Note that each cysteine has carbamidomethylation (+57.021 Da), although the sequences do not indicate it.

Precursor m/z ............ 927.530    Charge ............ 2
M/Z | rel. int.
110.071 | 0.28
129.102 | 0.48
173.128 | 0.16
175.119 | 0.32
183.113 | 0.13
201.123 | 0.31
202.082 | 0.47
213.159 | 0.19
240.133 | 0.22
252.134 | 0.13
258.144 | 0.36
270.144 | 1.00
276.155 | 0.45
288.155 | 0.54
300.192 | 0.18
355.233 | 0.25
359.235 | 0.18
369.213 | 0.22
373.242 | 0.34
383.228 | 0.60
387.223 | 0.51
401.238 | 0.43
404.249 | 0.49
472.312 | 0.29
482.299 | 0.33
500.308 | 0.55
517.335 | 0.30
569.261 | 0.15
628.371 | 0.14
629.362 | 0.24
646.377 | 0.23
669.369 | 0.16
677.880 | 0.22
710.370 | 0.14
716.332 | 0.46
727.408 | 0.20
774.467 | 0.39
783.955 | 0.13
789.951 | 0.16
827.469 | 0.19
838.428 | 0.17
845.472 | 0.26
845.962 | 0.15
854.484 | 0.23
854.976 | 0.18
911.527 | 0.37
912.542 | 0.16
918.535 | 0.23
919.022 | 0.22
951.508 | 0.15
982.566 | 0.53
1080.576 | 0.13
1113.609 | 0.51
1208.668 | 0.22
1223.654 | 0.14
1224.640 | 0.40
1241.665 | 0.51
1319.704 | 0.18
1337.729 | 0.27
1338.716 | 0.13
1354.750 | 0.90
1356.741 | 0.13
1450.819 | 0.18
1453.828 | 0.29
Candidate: LSSLVIQMAHKEIKEK - high
Modifications: none; Chemical formula: C82H144N22O24S; Share of listed intensity explained: 81%; Neutral mass: 1853.045 Da
Peaks accounted for: b3-18 (270.144), y11 (1354.750), b4-18 (383.228), b5 (500.308), b3 (288.155), y8 (982.566), y9 (1113.609), y10 (1241.665), y3-17 (387.223), y3 (404.249), y1-18 (129.102), y2 (276.155), b4 (401.238), y10-17 (1224.640), y6 (774.467), y7 (911.527), y2-18 (258.144), a4 (373.242), b5-18 (482.299), b2 (201.123), y4 (517.335), a5 (472.312), y12 (1453.828), imm. H (110.071), b12 (1337.729), b15-18^2 (845.472), y5 (646.377), b15^2 (854.484), p-18^2 (918.535), b11 (1208.668), y11^2 (677.880), p-17^2 (919.022), y12^2 (727.408), int LV (213.159), y14^2 (827.469), int SLV (300.192), b13 (1450.819), b12-18 (1319.704), a2 (173.128), b12^2 (669.369), b14^2 (789.951), b15-17^2 (845.962), y5-18 (628.371), y10-18 (1223.654), y13^2 (783.955), b2-18 (183.113), b10 (1080.576)

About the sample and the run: Taxonomy: Homo sapiens. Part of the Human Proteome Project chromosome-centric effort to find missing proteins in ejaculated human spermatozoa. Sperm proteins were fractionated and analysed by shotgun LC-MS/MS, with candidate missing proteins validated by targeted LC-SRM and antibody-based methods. Sample conditions: material: ejaculated spermatozoa. Protease: trypsin. Fragmentation by HCD.